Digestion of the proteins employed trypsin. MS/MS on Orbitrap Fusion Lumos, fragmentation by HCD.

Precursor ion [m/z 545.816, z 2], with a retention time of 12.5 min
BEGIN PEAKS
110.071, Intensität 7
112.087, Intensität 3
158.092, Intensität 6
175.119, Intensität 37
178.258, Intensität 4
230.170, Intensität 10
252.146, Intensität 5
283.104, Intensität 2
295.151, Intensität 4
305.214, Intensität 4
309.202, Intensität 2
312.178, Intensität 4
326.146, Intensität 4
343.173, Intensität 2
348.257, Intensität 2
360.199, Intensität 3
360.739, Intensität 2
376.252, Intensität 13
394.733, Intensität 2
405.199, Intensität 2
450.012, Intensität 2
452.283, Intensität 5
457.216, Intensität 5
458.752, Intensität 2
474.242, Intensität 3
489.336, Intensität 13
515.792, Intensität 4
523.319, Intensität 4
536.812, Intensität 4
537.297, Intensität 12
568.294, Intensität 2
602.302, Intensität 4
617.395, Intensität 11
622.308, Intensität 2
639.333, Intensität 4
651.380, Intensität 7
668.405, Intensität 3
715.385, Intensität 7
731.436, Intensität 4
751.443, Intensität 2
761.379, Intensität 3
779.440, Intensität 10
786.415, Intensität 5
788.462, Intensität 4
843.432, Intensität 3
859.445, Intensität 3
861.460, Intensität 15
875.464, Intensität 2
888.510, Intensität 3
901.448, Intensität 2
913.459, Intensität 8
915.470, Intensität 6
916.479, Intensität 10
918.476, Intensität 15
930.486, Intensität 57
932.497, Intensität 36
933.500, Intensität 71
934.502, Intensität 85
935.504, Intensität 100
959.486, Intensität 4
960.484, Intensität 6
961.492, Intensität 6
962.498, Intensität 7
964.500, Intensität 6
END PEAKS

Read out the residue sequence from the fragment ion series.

Taking the precursor at m/z 545.816 with its charge of 2+, we get a neutral mass of 1089.617 Da.

y series, reading in from the C-terminus, initial value water plus a proton (19.018):
y1 175.119: +156.101 = R
y3 360.199: +185.080 = a mass that would fit A + N, or G + Q
y4 474.242: +114.043 = N
y5 602.302: +128.060 = Q
y6 715.385: +113.083 = L/I
Interval from the last y ion to the full peptide (MH+): 375.24 = A with the terminal +304.21

The b ladder begins at 1.007 (a proton) and is read from the N-terminus:
b1 376.252: +375.245 = A with the terminal +304.21
b2 489.336: +113.084 = L/I
b3 617.395: +128.059 = Q
b4 731.436: +114.041 = N
b5 788.462: +57.026 = G
What is left from the last b ion to MH+ less water: 284.15 = a mass that would fit Q + R

From b 788.462, y 175.119 and the neutral mass: 128.05 = Q

For the matched peptide, (tmtpro)-ALQNGQR, the calculated mass is 1089.622 Da. Telling L from I takes more than these masses.

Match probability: 90%
Ions assigned: 112.087 is Imm-R-NH3 | 158.092 is y1-NH3+ | 175.119 is y1+ | 305.214 is whole tag | 343.173 is y3-NH3+ | 348.257 is a1+ | 360.199 is y3+ | 376.252 is b1+ | 457.216 is y4-NH3+ | 474.242 is y4+ | 489.336 is b2+ | 536.812 is precursor-H2O++ | 602.302 is y5+ | 617.395 is b3+ | 715.385 is y6+ | 731.436 is b4+ | 788.462 is b5+